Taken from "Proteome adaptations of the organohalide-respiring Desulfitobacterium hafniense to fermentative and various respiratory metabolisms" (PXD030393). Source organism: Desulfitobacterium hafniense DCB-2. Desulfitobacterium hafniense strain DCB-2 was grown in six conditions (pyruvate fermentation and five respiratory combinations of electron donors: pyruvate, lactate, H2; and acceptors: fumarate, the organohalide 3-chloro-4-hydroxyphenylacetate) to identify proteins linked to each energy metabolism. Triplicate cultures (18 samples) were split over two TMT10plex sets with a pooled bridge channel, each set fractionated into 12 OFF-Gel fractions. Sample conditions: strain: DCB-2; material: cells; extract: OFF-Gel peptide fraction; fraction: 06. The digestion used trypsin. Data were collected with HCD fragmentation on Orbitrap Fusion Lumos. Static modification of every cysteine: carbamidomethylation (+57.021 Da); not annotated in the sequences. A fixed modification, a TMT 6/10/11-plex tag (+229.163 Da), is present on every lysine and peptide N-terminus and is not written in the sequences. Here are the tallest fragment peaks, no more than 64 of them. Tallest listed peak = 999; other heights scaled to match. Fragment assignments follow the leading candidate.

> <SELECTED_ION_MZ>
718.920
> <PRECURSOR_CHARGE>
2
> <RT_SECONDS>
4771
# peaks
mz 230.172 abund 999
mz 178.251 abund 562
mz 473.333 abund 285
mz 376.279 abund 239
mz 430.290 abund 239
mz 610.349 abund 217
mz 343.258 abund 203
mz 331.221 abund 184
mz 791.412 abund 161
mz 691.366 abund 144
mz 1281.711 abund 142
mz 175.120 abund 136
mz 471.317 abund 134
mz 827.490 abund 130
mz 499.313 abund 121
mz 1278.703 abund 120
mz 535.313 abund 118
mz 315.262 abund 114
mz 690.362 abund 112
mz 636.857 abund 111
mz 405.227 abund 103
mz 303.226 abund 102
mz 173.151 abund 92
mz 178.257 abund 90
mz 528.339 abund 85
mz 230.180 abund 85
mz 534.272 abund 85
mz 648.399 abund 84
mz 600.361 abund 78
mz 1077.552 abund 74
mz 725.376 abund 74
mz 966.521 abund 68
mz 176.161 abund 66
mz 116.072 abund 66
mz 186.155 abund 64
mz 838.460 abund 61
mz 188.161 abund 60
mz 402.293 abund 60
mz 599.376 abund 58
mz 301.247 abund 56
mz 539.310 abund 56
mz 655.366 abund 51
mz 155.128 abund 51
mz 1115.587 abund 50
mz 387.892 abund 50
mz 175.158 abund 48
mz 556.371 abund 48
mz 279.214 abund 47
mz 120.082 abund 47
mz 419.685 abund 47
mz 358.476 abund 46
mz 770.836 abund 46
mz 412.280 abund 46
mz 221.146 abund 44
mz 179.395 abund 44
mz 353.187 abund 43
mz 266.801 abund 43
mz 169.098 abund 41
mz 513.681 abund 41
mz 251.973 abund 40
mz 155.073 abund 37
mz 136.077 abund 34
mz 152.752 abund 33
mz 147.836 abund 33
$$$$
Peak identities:
230.172  cleaved tag
376.279  y1
610.349  y3
343.258  b1
471.317  b2
827.490  b6
315.262  a1
528.339  b3
1077.552  y8-17
725.376  y4
966.521  y7
838.460  y5
599.376  b4
539.310  y2
Candidate: LQGALDAM(diox)K
Reliability: fairly high, 90%
Close rivals: nothing close
Modified residues: dioxidation on M8
Calculated monoisotopic mass: 1435.8110 Da
Protein: Extracellular solute-binding protein family 3 (Dhaf_4550, B8FWQ3)
Protein positions: 247-255